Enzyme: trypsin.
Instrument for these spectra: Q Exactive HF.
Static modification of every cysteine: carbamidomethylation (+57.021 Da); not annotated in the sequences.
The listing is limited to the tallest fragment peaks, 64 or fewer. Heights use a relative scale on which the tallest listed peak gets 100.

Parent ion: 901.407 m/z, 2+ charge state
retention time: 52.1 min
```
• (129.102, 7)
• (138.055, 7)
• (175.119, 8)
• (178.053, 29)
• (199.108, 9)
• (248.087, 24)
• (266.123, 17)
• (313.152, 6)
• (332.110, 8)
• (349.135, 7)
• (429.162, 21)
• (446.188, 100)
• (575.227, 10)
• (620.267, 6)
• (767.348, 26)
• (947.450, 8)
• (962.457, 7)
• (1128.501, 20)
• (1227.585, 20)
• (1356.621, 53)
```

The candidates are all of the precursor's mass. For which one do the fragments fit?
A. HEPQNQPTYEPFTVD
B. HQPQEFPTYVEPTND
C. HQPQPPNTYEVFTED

HQPQEFPTYVEPTND, option B. The counts of b and y ions that match are 0 for A, 10 for B and 1 for C.

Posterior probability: 99%
Explained peaks: 199.108 -> int(PT); 248.087 -> y2; 266.123 -> b2; 313.152 -> int(PTN); 332.110 -> y3-NH3; 349.135 -> y3; 429.162 -> y4-NH3; 446.188 -> y4; 575.227 -> y5; 620.267 -> b5; 767.348 -> b6; 947.450 -> b8-H2O; 1128.501 -> b9; 1227.585 -> b10; 1356.621 -> b11